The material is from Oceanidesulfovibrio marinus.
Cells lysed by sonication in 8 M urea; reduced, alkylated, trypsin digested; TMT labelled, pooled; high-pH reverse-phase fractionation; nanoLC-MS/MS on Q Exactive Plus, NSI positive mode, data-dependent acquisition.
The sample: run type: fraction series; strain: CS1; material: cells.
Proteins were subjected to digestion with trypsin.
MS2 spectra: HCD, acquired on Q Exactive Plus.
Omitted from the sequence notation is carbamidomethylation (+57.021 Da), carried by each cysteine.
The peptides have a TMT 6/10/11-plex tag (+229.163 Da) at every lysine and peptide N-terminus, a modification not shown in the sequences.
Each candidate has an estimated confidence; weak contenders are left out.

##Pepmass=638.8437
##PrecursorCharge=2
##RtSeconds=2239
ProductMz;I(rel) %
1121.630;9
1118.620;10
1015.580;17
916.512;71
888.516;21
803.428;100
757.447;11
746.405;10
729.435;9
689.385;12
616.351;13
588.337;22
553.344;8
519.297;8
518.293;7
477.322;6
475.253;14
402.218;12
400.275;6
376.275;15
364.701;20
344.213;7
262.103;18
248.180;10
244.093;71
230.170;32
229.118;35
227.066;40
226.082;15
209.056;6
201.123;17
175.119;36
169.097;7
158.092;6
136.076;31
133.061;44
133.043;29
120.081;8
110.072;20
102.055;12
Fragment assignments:
- E immonium, 102.06
- y(1), 133.06
- internal VE-CO, 201.12
- internal VE, 229.12
- intact tag, 230.17
- y(2)-H2O, 244.09
- y(2), 262.10
- b(1), 344.21
- b(2), 475.25
- b(3), 588.34
- b(4), 689.39
- b(5), 746.41
- b(6), 803.43
- a(7), 888.52
- b(7), 916.51
- b(8), 1015.58
Possible peptides:
1. NMLTGGIVEN (confidence 99%)
Theoretical neutral mass: 1275.6696 Da
Intensity explained: 60%
Cleavages seen: 9 of 9
Organism: Oceanidesulfovibrio marinus
Peptide ends: one end was not made by the enzyme